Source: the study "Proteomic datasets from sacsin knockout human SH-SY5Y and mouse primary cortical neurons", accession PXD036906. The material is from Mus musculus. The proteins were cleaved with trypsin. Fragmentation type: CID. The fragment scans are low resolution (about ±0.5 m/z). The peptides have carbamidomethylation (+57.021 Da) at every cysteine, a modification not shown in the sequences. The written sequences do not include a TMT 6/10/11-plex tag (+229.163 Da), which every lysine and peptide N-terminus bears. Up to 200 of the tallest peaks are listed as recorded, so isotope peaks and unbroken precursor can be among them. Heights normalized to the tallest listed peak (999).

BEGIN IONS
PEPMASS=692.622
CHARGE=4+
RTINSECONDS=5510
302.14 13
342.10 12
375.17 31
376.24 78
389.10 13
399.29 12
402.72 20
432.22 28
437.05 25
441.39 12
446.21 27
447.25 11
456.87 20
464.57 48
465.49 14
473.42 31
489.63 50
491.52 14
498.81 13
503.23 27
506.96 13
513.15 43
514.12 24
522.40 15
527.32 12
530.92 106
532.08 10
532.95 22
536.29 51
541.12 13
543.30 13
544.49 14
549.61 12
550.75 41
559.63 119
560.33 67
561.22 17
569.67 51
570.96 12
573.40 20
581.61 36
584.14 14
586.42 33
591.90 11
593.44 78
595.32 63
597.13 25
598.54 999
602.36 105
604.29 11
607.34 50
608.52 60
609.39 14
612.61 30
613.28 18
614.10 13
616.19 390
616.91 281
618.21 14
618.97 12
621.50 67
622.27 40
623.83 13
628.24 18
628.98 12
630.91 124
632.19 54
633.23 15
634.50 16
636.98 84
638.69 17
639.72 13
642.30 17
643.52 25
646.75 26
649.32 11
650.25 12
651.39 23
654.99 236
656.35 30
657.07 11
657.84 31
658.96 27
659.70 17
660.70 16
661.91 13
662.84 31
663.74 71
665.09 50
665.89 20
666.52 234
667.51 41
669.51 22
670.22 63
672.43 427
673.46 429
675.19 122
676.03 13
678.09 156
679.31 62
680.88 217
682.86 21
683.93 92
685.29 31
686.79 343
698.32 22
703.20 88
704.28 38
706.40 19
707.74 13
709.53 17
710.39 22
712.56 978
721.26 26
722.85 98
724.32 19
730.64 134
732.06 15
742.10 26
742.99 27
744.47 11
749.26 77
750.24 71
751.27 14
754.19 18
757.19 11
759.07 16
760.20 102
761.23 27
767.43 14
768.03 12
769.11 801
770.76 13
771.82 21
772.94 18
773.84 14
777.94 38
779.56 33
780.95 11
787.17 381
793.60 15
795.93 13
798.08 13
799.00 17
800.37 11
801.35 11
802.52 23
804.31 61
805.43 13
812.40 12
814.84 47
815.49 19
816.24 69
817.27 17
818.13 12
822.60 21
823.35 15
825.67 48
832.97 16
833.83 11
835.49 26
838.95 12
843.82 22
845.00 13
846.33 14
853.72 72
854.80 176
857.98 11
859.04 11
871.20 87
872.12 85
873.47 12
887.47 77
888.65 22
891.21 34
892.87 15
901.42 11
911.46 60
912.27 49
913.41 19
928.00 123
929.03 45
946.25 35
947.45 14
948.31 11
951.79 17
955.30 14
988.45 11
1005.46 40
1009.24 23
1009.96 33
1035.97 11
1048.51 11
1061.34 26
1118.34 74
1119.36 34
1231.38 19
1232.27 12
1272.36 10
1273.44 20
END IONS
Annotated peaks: y1+ +K = 376.24, y8++ = 598.54, y9++ +L = 654.99, y10++ +D = 712.56, y11++ +L = 769.11, y17+++ = 722.85, b4+ = 602.36, b5+ +A = 673.46, b10++ = 616.19, b12++ +LD = 730.64, b13++ +L = 787.17, y11-H2O++ or b6+ = 760.20
Potential peptides:
1. GDSLASWDGILDLPEQNTIHK, probability 0.99
PTMs: only the fixed ones; Molecular formula: C117[13C]8H197N29[15N]2O39; Theoretical neutral mass: 2766.4594 Da; Cleavages seen: 7 of 20; From protein: TBC1 domain family member 23 (Tbc1d23, Q8K0F1); Position in protein: 64-84; Taxon: Mus musculus; Measured neutral mass: 2766.459 Da; Residues the ladder does not order: G1-L4, S6-I10, P14-H20